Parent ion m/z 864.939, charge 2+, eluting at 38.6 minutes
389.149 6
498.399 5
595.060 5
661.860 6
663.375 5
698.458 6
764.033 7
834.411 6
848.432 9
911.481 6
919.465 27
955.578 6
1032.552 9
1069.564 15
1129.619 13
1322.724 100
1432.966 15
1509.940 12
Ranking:
1. M[Oxidation]ASTPGVSATFFNALAK, probability 90%
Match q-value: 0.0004
Precursor neutral mass: 1727.863 Da
Peak assignments: {"389.149": "b(4)-H2O", "661.860": "y(13) 2+", "663.375": "y(6)", "911.481": "y(8)", "1069.564": "y(10)", "1322.724": "y(13)"}

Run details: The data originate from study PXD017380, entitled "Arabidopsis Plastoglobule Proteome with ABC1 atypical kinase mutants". The sample comes from Arabidopsis thaliana. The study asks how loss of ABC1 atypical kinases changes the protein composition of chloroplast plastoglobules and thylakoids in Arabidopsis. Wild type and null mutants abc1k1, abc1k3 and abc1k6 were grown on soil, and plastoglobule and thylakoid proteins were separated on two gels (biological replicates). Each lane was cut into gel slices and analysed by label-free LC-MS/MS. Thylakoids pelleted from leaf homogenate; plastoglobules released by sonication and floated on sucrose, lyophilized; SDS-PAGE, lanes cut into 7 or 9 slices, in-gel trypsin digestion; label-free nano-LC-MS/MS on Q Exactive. Proteolysis was carried out with trypsin. Instrument used: Q Exactive.